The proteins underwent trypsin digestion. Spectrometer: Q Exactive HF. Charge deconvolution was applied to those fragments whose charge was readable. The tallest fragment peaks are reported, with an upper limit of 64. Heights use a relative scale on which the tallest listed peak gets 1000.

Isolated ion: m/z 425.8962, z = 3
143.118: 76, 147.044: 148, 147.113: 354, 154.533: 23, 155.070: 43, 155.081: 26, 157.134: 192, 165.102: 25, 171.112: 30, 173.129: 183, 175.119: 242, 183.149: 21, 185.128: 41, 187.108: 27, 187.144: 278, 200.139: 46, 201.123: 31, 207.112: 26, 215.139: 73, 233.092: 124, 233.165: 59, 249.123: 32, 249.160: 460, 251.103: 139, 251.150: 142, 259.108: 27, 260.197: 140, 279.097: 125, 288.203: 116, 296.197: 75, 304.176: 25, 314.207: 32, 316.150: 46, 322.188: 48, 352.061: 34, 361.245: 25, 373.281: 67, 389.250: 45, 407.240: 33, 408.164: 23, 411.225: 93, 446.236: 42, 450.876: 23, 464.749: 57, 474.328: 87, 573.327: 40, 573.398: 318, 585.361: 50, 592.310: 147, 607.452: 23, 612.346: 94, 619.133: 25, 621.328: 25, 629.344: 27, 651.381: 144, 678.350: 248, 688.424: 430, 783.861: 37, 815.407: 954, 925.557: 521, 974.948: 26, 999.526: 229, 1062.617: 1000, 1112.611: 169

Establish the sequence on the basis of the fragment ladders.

Taking the precursor at m/z 425.8962 with its charge of 3+, we get a neutral mass of 1274.667 Da.

y-ion series, C-terminus onward, starting at 19.018 (water plus a proton):
y1 147.113: +128.095 = K
y2 260.197: +113.084 = L/I
y3 361.245: +101.048 = T
y5 621.328: +260.083 = a gap that fits E + M (order open)
y6 678.350: +57.022 = G
y7 815.407: +137.057 = H
y9 999.526: +184.119 = a gap that fits A + L/I (order open)
y10 1112.611: +113.085 = L/I
From: last y ion; to: whole peptide (MH+); difference: 163.06 = Y

Together the steps give YL<gap 184.119>HG<gap 260.083>TLK, with each open stretch written as its mass. Read L as L or I.

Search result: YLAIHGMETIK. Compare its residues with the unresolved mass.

- AI: calculated 184.121, observed 184.119
- ME: calculated 260.083, observed 260.083
Total: 1274.669 Da calculated, 1274.667 Da from the precursor.

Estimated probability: 99%
Assigned peaks: 147.113 [y1], 260.197 [y2], 361.245 [y3], 621.328 [y5], 678.350 [y6], 815.407 [y7], 464.749 [y8++], 999.526 [y9], 1112.611 [y10], 249.160 [a2], 322.188 [internal AIH]